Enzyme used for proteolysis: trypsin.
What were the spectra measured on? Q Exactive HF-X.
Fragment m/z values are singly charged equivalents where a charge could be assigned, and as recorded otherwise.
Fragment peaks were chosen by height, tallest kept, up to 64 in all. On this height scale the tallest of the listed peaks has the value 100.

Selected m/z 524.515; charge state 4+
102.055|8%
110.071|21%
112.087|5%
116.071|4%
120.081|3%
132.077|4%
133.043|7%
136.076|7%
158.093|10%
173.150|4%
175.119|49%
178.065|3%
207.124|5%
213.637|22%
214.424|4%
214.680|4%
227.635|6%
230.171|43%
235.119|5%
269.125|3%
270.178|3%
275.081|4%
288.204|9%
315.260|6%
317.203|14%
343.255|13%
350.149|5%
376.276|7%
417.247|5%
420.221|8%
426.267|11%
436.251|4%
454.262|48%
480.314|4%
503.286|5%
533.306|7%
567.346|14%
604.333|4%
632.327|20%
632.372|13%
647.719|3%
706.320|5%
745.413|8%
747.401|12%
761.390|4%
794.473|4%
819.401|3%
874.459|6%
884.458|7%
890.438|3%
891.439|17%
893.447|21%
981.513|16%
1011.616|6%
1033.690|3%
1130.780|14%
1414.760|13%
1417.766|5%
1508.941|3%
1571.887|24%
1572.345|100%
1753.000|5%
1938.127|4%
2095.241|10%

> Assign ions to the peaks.
110.071 is Imm-H, 112.087 is Imm-R-NH3, 133.043 is Imm-C(cam), 158.093 is y1-NH3, 175.119 is y1, 227.635 is b2^2+, 230.171 is tag ion, 317.203 is b1, 350.149 is internal PHD, 420.221 is y4, 426.267 is a2, 436.251 is b2-H2O, 454.262 is b2, 533.306 is y5, 567.346 is b3, 632.372 is y6, 747.401 is y7, 794.473 is b5, 884.458 is y8, 981.513 is y9

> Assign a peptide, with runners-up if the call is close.
1. (+229.16)-SHLLNC(+57.02)C(+57.02)PHDVLSGTR [0.99]

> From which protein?
Putative RNA-binding protein Luc7-like 2 (LUC7L2, Q9Y383), residues 38 to 53.